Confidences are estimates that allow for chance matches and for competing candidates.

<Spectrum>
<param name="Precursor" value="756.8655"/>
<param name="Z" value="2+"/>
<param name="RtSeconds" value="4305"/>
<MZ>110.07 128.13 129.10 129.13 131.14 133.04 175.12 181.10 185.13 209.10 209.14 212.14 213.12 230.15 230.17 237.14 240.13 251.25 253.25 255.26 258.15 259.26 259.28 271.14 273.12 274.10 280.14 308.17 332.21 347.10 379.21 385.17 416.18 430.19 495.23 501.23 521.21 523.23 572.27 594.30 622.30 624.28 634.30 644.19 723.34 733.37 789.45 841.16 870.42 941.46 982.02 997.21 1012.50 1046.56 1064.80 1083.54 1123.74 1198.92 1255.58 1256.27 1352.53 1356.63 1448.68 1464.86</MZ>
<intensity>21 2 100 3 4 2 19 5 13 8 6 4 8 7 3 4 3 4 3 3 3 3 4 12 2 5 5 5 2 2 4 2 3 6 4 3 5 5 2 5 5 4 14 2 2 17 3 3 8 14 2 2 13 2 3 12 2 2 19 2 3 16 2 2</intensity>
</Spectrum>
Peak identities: 110.07 [imm H] | 129.10 [a1] | 133.04 [imm C(cam)] | 175.12 [y1] | 209.10 [int(AH)] | 209.14 [int(HV-CO)] | 230.15 [a2] | 237.14 [int(HV)] | 240.13 [b2-H2O] | 258.15 [b2] | 273.12 [y2-NH3] | 274.10 [int(TGD)] | 280.14 [int(AAH)] | 308.17 [int(AHV)] | 347.10 [int(C[+57.0215]AD)] | 379.21 [int(AAHV)] | 430.19 [b4] | 501.23 [b5] | 521.21 [y4] | 572.27 [b6] | 634.30 [y5] | 733.37 [y6] | 870.42 [y7] | 941.46 [y8] | 1012.50 [y9] | 1083.54 [y10] | 1255.58 [y12] | 1356.63 [y13]
Likeliest peptide: [+57.0215]-VTGDAAAHVLC[+57.0215]ADR (90%)
Modified residues: carbamidomethylation on the N-terminus and carbamidomethylation on C11
Elemental formula: C61H101N21O22S
Precursor error: +0.9 ppm
Matched intensity: 71%
Bonds covered: 10 of 13
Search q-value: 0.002
Observed mass: 1511.716 Da
Order not shown by the fragments: G3-D4, C11-D13

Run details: This sample is of Mytilus galloprovincialis origin. Mediterranean mussels were challenged with waterborne Vibrio splendidus for 24 hours and hemolymph proteomes were compared with unchallenged controls. Hemocytes and serum were analysed separately, each as a TMT 10-plex of 5 control and 5 infected pools, fractionated into 8 high-pH fractions. Sample details: run type: fraction series; material: hemocytes; tmt mix: 5 control and 5 Vibrio splendidus infected pools; fraction: high pH fraction 1. The proteins underwent trypsin digestion. Tandem mass spectra were obtained on LTQ Orbitrap Elite.